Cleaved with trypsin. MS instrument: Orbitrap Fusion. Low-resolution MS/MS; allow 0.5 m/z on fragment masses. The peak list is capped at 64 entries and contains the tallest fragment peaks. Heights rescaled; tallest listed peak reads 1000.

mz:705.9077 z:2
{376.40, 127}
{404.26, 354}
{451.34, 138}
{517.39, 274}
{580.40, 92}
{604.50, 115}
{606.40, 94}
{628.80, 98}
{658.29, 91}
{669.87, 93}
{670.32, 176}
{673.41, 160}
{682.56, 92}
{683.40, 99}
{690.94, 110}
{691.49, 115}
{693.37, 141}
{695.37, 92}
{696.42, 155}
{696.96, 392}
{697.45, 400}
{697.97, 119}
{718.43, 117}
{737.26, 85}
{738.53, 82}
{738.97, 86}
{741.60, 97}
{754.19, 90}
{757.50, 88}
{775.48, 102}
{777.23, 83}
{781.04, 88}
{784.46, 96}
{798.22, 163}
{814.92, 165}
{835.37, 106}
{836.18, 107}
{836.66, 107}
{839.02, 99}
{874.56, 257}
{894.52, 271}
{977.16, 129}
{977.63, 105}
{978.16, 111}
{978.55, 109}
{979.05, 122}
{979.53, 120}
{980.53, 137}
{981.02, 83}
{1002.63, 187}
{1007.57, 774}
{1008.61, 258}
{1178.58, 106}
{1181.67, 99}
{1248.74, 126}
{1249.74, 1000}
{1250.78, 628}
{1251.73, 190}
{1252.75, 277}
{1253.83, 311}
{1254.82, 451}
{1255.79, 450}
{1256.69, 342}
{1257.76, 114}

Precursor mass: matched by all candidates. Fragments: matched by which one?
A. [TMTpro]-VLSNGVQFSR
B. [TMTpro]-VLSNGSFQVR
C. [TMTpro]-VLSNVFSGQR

It is A, [TMTpro]-VLSNGVQFSR. b and y ions that find a matching peak: 10 for A, 8 for B and 7 for C.

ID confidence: confident, 99%
Peak identities: 376.40 (a1), 404.26 (b1 or y7++), 517.39 (b2), 604.50 (b3), 693.37 (y6), 696.96 (prec-H2O++), 718.43 (b4), 757.50 (b5-H2O), 775.48 (b5), 874.56 (b6), 894.52 (y8), 1002.63 (b7), 1007.57 (y9), 1008.61 (y9 isotope)